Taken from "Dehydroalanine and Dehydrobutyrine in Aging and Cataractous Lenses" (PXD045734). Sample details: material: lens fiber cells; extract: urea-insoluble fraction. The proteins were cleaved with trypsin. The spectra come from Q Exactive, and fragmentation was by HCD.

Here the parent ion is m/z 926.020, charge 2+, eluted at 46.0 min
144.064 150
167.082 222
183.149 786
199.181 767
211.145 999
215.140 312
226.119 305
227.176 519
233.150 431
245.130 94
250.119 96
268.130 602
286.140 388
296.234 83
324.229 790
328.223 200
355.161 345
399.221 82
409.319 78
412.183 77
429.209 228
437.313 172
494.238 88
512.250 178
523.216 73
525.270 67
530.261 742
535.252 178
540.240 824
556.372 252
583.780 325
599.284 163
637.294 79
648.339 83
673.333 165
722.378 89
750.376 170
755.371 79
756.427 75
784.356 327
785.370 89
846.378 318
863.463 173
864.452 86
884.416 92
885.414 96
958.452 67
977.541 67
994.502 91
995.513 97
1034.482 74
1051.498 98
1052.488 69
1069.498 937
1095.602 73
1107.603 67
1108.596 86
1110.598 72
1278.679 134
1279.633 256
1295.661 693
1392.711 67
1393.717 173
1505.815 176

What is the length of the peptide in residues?
17 amino acid residues.

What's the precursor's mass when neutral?
The neutral mass is 1850.025 Da, from (m/z − 1.00728) × 2.

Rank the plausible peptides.
  IIPSTPFPQEGQPLILT | 99%

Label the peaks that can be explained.
internal-PQEGQ (540.240) | b3 (324.229) | a2 (199.181) | internal-PSTPF (530.261) | b12 (1295.661) | internal-PST-18 (268.130) | b2 (227.176) | y2 (233.150) | internal-PST (286.140) | internal-PQE (355.161) | y2-18 (215.140) | y5 (556.372) | y3-18 (328.223) | b14 (1505.815) | internal-PLIL (437.313) | internal-PFPQE (599.284) | a3 (296.234) | internal-IPST (399.221) | internal-PQEGQP (637.294) | internal-PQEG (412.183) | b7 (756.427) | y10 (1095.602) | b10 (1110.598) | b13 (1392.711)